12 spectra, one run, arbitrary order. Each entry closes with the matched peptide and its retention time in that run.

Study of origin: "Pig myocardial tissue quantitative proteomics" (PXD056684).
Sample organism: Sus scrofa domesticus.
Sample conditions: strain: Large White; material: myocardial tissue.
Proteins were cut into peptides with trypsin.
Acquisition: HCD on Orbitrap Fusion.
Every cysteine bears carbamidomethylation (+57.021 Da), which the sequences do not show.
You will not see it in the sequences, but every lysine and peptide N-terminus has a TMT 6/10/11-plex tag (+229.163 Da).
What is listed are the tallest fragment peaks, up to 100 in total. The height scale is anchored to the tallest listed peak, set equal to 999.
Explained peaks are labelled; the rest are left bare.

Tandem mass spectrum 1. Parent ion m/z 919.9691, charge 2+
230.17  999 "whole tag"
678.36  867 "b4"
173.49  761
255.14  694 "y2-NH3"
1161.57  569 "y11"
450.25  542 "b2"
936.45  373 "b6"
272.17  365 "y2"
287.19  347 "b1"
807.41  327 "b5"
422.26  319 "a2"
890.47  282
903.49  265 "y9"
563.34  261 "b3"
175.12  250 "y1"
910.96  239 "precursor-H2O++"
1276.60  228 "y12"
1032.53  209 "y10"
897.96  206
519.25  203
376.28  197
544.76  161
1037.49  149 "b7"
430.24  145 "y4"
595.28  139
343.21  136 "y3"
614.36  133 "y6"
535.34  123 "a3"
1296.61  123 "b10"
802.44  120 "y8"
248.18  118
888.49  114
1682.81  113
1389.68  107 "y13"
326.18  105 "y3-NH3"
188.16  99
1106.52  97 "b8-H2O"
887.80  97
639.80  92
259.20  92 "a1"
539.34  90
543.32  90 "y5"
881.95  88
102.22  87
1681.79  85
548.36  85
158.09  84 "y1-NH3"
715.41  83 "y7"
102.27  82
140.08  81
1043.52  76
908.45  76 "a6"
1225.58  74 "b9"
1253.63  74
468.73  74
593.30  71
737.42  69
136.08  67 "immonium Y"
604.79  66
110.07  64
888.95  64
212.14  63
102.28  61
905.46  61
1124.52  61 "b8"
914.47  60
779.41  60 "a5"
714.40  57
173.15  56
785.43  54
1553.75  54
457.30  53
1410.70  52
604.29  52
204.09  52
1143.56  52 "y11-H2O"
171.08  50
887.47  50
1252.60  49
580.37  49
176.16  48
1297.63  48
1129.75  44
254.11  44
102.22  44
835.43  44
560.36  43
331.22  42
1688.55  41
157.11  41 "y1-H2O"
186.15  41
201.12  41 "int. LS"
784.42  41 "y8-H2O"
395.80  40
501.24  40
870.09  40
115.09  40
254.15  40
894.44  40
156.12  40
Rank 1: GYLDEETSTALSAPR - very strong, 99%
RT (min): 93.4

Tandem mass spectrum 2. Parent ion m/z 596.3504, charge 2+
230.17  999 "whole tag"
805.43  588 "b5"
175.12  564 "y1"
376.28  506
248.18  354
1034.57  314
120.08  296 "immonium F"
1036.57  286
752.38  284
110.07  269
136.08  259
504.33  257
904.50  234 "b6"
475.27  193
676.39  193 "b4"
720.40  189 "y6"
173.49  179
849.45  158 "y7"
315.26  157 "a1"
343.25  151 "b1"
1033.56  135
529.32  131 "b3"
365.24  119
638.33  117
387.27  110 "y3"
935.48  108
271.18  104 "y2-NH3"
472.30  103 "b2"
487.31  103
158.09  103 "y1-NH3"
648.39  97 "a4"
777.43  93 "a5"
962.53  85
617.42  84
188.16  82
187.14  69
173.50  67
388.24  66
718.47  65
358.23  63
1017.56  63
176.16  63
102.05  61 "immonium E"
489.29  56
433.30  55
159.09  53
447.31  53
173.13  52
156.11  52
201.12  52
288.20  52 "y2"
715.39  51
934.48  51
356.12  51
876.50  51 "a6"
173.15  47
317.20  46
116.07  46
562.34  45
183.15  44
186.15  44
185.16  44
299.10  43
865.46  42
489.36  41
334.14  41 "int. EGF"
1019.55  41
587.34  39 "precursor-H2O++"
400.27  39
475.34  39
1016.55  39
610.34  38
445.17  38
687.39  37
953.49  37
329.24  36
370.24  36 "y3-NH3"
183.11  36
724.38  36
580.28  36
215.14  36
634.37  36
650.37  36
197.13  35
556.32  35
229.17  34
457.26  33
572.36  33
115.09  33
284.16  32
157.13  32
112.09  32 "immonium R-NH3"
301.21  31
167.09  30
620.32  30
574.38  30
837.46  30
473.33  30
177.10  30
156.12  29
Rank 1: IEGFEVLR - very strong, 99%
RT (min): 127.4

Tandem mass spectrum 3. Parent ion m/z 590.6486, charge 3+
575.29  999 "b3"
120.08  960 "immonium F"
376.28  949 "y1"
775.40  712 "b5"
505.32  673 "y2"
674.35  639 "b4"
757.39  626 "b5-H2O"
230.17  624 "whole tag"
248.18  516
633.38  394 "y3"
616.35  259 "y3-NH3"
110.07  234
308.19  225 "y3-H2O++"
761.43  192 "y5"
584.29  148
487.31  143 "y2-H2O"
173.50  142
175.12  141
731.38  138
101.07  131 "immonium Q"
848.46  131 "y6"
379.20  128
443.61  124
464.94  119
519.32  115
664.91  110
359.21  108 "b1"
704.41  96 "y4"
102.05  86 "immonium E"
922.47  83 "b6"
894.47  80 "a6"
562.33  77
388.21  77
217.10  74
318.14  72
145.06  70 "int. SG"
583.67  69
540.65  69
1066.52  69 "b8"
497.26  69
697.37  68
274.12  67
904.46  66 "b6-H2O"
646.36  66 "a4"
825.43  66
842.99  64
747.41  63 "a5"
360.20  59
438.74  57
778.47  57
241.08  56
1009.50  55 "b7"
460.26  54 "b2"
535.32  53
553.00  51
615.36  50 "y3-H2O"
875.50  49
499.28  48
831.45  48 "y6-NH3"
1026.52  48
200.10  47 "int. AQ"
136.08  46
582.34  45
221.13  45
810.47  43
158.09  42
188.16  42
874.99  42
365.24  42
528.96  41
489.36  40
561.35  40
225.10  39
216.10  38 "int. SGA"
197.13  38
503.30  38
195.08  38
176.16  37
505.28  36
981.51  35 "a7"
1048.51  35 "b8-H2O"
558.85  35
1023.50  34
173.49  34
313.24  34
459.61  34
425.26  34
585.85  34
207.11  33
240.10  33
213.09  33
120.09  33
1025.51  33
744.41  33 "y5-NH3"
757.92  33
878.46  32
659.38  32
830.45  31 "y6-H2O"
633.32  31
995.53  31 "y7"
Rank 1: ETDVTFSGAQEK - very strong, 99%
Probably co-isolated: KKM[Oxidation]EGDLNEMEIQLSHANR (5+, m/z 590.12): y1 175.12, y3 360.20, y4 497.26, y5 584.29, y6 697.37, y7 825.43
RT (min): 65.1

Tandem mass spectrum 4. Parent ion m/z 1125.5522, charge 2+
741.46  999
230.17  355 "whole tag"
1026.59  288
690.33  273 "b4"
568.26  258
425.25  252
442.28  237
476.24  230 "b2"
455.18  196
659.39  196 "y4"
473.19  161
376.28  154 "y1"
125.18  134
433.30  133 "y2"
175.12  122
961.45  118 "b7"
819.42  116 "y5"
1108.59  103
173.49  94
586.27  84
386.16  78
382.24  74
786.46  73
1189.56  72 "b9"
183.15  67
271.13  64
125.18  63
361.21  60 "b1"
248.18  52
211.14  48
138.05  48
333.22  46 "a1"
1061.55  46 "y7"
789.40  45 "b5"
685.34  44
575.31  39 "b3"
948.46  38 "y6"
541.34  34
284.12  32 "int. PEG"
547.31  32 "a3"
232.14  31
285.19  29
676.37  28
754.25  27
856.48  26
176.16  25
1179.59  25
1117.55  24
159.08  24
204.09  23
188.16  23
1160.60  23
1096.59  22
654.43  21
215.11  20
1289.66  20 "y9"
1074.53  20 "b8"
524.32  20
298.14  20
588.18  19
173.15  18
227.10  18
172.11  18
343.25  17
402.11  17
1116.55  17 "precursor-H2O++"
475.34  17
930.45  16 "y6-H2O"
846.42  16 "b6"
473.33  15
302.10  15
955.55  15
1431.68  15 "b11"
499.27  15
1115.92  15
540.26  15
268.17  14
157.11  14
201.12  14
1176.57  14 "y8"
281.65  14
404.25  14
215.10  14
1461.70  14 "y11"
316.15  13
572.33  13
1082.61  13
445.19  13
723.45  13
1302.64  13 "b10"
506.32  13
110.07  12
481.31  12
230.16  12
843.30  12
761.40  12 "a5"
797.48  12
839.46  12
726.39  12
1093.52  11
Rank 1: MDVDVGDIDIECPEGK - very strong, 99%
RT (min): 171.5

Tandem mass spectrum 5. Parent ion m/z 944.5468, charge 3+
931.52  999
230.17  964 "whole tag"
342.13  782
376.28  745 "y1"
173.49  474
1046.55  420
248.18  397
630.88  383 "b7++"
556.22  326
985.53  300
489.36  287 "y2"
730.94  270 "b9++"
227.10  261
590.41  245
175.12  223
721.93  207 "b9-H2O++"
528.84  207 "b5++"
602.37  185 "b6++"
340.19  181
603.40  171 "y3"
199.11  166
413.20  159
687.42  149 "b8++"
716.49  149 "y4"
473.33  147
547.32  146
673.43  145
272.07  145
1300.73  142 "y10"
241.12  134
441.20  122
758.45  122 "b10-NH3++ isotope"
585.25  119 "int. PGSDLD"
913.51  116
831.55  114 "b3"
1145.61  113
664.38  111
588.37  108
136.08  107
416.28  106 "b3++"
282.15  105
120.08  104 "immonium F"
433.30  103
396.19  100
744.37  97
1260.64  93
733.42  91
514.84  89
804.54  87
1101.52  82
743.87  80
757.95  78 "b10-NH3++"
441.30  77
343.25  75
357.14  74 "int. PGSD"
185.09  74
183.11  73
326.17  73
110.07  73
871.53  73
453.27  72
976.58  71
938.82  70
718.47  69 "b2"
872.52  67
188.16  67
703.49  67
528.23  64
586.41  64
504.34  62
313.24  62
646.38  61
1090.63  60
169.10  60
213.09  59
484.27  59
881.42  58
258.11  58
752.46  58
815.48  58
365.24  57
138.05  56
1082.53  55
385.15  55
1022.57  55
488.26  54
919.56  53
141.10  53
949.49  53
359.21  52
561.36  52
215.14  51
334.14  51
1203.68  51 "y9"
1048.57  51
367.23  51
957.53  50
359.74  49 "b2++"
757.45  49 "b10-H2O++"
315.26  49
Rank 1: MKLPQFGISAPGSDLDINLK - very strong, 99%
RT (min): 209.1

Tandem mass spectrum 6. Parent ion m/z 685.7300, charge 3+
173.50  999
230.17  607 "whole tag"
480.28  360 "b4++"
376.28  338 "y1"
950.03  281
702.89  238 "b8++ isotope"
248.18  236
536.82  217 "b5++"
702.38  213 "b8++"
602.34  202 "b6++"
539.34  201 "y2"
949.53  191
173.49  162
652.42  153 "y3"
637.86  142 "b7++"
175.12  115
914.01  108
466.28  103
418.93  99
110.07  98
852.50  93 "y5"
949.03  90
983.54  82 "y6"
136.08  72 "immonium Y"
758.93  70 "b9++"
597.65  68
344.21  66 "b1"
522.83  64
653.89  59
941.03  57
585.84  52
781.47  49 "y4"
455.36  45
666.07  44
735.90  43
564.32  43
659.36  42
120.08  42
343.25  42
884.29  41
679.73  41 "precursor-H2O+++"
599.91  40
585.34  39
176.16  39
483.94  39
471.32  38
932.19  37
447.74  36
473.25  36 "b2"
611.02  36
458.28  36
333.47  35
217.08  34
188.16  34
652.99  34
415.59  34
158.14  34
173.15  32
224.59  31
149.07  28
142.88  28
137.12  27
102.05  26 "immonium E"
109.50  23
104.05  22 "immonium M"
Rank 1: NEKEIMAEIYK - very strong, 99%
RT (min): 109.5

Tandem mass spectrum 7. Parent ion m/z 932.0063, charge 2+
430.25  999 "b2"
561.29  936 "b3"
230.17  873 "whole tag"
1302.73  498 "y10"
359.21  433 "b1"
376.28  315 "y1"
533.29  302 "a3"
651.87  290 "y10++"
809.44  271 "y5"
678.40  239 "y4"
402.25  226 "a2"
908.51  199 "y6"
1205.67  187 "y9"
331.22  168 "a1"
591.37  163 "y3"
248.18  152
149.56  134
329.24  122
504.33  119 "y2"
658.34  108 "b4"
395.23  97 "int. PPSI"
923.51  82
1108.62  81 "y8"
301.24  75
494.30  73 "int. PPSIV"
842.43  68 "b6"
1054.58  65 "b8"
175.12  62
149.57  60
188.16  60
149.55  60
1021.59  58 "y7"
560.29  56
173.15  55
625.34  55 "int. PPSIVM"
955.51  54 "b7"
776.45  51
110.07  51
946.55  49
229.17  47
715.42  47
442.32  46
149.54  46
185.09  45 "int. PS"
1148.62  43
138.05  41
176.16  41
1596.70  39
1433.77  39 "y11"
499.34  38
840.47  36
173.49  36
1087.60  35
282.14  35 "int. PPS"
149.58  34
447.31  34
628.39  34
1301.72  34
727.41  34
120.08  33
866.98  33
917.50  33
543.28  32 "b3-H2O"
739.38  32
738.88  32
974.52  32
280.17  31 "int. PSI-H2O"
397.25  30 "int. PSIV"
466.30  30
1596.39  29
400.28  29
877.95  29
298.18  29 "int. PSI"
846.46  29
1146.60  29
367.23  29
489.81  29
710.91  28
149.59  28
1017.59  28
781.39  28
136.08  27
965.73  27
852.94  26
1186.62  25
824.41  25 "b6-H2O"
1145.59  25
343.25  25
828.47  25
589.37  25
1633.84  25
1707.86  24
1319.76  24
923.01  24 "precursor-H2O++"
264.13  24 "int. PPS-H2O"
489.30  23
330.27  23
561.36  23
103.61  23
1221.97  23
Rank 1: EAMPPSIVMSSQK - very strong, 99%
RT (min): 106.6

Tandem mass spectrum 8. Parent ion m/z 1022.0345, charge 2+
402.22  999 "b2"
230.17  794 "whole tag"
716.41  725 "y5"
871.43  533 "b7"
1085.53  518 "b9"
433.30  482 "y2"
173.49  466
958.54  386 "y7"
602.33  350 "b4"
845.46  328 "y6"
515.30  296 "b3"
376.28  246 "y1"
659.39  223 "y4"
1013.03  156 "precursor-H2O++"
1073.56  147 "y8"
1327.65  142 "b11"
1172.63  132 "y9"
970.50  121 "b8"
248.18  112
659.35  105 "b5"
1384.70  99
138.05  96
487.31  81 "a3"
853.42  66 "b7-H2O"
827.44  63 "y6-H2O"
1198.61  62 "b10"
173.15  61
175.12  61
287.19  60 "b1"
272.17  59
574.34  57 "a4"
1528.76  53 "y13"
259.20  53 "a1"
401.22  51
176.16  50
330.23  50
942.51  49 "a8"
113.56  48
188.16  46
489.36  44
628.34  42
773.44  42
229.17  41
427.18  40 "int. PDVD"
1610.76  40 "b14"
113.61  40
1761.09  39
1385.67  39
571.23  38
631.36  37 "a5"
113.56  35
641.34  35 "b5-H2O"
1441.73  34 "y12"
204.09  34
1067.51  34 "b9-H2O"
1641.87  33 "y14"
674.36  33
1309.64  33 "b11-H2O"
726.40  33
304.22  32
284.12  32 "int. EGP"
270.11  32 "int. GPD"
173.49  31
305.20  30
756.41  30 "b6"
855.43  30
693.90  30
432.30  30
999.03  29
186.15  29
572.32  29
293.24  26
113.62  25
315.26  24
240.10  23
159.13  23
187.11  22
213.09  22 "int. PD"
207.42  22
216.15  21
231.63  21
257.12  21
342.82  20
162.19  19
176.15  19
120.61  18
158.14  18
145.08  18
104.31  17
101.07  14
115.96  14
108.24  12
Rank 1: GDISGPDVDIEGPEGK - very strong, 99%
RT (min): 109.5

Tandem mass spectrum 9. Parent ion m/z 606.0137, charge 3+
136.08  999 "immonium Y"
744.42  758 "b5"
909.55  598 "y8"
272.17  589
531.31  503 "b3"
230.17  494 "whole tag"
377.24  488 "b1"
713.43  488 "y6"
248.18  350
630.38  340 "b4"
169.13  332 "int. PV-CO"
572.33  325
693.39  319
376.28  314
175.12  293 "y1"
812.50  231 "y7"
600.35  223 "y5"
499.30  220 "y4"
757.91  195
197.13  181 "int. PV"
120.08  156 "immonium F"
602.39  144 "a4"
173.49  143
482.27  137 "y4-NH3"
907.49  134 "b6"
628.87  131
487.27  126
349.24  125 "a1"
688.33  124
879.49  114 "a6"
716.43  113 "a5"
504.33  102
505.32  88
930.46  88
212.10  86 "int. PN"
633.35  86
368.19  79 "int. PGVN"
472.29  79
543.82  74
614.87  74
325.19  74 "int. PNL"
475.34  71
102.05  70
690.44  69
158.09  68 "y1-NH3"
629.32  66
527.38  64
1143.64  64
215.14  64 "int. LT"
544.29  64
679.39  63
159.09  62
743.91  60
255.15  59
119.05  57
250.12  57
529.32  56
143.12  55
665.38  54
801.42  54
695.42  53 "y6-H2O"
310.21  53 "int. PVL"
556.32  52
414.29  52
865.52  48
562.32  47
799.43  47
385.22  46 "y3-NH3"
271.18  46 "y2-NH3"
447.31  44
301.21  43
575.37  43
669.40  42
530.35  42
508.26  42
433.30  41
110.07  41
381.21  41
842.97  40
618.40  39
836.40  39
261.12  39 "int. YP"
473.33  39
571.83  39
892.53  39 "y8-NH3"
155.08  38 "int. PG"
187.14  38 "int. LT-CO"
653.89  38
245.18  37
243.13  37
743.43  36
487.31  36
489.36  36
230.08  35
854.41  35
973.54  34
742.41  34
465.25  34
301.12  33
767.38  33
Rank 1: FPGVNYPVLTPNLR - very strong, 99%
RT (min): 188.4

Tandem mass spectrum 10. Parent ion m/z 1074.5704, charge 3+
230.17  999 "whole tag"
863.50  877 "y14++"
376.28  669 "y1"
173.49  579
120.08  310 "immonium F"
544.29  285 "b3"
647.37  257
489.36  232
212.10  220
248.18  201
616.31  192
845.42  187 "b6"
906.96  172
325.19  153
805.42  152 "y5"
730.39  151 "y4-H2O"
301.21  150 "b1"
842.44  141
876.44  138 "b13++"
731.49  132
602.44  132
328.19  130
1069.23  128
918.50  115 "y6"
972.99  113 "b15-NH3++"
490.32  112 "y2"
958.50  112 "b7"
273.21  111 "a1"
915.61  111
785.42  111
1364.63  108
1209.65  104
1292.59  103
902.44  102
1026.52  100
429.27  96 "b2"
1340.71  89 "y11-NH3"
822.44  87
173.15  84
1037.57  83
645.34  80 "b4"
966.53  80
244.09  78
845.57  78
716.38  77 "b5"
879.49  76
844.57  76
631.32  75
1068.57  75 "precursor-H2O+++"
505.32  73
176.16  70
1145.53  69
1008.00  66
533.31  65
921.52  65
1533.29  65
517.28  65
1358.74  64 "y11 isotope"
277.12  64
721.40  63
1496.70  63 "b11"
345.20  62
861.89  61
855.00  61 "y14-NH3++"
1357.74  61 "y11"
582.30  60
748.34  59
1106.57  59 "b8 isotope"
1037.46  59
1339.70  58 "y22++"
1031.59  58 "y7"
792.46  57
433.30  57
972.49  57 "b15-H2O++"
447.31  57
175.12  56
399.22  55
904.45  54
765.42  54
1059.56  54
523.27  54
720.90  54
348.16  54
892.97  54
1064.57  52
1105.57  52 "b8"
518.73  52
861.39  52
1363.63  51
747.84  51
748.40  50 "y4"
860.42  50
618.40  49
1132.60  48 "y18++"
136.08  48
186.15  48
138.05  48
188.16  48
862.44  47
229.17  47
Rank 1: AQDTAELFFEDVRLPASALLGEENK - very strong, 99%
RT (min): 262.8

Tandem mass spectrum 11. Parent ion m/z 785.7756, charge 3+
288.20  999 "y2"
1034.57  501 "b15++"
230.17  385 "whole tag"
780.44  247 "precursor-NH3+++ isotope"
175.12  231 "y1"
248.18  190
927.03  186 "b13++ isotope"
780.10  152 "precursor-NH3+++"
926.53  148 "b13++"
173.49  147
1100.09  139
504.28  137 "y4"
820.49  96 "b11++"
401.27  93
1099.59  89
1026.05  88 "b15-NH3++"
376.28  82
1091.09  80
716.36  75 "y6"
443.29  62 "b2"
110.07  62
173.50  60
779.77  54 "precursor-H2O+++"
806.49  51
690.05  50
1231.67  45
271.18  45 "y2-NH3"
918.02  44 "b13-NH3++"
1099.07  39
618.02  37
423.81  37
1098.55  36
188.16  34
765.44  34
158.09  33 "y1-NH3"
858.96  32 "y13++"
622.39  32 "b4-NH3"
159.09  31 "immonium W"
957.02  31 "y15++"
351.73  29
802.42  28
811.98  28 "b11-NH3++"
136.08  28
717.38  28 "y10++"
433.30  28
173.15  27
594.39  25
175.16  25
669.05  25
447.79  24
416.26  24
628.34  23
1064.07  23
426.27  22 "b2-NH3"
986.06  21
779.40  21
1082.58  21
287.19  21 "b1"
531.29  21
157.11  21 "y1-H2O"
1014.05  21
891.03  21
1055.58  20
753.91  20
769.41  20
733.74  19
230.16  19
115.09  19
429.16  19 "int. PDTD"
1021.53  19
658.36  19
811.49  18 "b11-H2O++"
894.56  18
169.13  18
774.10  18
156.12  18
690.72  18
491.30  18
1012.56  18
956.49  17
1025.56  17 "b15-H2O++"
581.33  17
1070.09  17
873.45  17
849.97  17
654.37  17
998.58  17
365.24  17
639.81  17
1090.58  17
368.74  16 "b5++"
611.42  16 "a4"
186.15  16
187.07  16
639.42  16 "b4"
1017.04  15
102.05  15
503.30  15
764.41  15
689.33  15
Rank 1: GRPVPSVSWSKPDTDLR - very strong, 99%
RT (min): 73.7

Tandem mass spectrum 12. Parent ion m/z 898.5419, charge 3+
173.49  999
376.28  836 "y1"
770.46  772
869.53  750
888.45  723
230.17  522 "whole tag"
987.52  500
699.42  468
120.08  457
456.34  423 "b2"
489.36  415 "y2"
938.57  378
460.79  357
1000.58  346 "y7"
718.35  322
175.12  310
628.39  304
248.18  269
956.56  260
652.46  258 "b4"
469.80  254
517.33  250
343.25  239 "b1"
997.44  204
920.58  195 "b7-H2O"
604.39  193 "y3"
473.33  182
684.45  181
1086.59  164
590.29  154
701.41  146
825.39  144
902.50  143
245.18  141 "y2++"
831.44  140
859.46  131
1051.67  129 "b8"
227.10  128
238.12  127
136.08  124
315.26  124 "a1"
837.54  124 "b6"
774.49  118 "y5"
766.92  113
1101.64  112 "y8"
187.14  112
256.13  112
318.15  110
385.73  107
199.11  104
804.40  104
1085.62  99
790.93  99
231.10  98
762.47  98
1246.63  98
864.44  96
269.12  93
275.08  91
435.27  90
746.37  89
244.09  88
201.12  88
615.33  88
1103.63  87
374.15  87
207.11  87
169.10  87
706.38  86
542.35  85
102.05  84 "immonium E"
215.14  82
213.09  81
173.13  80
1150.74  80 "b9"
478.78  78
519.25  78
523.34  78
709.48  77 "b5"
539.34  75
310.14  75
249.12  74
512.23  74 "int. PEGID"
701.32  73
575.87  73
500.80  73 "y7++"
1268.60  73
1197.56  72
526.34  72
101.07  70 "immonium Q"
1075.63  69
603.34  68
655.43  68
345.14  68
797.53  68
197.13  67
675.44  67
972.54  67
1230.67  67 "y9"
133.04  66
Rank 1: LLPVGQTIVVTIETPEGIDIK - very strong, 99%
Probably co-isolated: LLGDAAVSFTENCVVGIQANTER (3+, m/z 898.46): y1 175.12, y4 519.25, y5 590.29, b4 628.39, b5 699.42, y6 718.35, b6 770.46, y7 831.44, b7 869.53, y8 888.45, b8 956.56, y9 987.52, y10 1086.59, b9 1103.63
RT (min): 285.6